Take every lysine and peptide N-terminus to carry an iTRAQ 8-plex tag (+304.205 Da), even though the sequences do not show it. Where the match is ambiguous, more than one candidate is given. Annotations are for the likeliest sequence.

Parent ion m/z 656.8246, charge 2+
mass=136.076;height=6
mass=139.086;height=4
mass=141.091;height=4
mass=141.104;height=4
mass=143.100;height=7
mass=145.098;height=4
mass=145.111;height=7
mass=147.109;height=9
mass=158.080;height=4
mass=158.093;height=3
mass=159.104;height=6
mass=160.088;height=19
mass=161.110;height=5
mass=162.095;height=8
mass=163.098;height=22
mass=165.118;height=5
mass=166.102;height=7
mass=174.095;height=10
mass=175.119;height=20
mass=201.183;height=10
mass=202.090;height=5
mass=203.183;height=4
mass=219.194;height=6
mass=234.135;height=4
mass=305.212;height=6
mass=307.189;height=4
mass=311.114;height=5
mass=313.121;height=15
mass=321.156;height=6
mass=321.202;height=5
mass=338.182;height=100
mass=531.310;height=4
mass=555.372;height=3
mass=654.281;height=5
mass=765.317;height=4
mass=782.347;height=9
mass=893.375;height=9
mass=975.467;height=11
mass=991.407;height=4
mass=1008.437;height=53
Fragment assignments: 175.119 [y1 +R], 338.182 [y2 +Y], 654.281 [y5 +SND], 782.347 [y6 +Q], 531.310 [b2 +PE], 975.467 [b6], 158.093 [y1-NH3], 321.156 [y2-NH3], 765.317 [y6-NH3], 893.375 [y7-H2O], 136.076 [immonium Y], 305.212 [intact tag]
Match: PEQSNDYR
Posterior probability: 99%
Formula: C48[13C]7H85N16[15N]O20; Share of listed intensity explained: 43%; Bonds covered: 4 of 7; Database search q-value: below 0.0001; Residues whose order the peaks leave open: P1-E2, S4-D6

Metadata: The origin of the sample is Acanthochromis polyacanthus. The sample: material: whole brain; time: juvenile, 5 weeks old; extract: protein, tryptic peptides, SCX fractionated; mixed channels: control and elevated CO2 (short-term, long-term, inter-generational) for sensitive and tolerant parental phenotypes. Digestion of the proteins employed trypsin. The instrument in this experiment was Q Exactive HF.